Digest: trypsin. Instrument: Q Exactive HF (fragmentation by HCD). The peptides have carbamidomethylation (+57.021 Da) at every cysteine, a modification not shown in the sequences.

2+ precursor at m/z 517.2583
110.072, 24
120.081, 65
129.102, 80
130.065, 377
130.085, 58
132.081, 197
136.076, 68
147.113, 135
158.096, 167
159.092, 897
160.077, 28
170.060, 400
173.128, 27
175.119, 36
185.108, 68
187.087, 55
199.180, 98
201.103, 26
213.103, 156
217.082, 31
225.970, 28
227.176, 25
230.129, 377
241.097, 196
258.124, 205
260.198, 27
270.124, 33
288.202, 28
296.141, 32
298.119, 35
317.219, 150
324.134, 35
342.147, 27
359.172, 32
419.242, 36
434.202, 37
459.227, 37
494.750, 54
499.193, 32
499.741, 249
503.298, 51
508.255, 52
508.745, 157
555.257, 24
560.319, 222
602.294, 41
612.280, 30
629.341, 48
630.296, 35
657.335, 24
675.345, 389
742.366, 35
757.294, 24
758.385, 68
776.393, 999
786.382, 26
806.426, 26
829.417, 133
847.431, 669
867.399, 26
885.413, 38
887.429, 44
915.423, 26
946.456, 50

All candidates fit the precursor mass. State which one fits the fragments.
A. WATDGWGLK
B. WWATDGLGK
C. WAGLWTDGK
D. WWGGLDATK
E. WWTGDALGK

Pick A, WATDGWGLK.

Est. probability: 99%
Identified fragments: 776.393 [y_7]; 159.092 [imm(W)]; 847.431 [y_8]; 675.345 [y_6]; 230.129 [a_2]; 560.319 [y_5]; 258.124 [b_2]; 508.745 [prec-NH3++]; 317.219 [y_3]; 147.113 [y_1]; 829.417 [y_8-H2O]; 129.102 [y_1-H2O]; 758.385 [y_7-H2O]; 130.085 [y_1-NH3]; 508.255 [prec-H2O++]; 503.298 [y_4]; 359.172 [b_3]; 217.082 [internal TD]; 260.198 [y_2]; 657.335 [y_6-H2O]